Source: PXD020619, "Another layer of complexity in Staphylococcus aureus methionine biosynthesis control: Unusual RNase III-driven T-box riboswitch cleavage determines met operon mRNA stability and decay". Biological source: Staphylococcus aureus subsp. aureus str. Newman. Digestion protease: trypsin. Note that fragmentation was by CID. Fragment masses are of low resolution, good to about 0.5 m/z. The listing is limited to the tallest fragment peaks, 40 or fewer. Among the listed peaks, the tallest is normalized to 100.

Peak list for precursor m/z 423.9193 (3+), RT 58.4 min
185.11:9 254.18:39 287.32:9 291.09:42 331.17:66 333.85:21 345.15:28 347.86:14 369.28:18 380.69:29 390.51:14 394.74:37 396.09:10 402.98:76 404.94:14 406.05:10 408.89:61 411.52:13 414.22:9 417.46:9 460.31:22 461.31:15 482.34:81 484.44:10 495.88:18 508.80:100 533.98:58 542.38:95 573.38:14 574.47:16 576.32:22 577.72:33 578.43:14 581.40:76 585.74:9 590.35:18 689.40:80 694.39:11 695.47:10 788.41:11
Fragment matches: y3++ 185.11; y2 254.18; b8++ 345.15; y6++ 347.86; y3 369.28; b9++ 394.74; y8++ 404.94; y4 482.34; b11++ 508.80; b7 576.32; y5 581.40; y12++ 585.74; b8 689.40; y6 694.39; b9 788.41
Suggested sequence: VPHGAGGIVLDVK[Label:13C(6)15N(2)] (confident, 99%)
PTMs: a heavy SILAC label on K13
Theoretical neutral mass: 1268.7332 Da
Error: +2.2 ppm
Intensity explained: 44%
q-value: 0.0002
Protein: DNA-directed RNA polymerase subunit beta (rpoB, A6QEJ4)
Residues: 878-890
Taxon: Staphylococcus aureus
Residues the ladder does not order: P2-A5, V12-K13